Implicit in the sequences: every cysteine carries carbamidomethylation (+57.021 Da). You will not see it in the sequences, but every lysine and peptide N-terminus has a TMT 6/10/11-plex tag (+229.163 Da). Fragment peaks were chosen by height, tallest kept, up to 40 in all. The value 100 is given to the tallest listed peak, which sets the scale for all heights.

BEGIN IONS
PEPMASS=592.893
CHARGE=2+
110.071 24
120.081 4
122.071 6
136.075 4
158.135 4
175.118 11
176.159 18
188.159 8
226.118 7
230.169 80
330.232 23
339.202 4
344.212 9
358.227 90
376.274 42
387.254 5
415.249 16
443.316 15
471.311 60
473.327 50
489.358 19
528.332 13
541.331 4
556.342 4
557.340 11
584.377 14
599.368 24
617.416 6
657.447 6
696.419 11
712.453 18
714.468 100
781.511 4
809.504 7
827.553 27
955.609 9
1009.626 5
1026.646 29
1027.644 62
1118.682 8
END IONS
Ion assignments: 376.274 [y_1]; 473.327 [y_2]; 657.447 [y_4]; 344.212 [b_1]; 415.249 [b_2]; 528.332 [b_3]; 599.368 [b_4]; 712.453 [b_5]; 809.504 [b_6]; 387.254 [a_2]; 781.511 [a_6]; 584.377 [precursor-NH3^2]; 230.169 [whole tag]
Shortlist:
1) NAIAIPK: near certain
Calculated mass: 1183.7694 Da
Intensity explained: 33%
Bonds covered: 6 of 6
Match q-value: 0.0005
Measured neutral mass: 1183.771 Da
Order taken from the database: none

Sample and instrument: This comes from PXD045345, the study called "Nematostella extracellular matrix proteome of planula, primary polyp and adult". Organism of origin: Nematostella vectensis. The sample: material: decellularized mesoglea (extracellular matrix). Proteins were proteolysed with trypsin. The measurements were made on Q Exactive.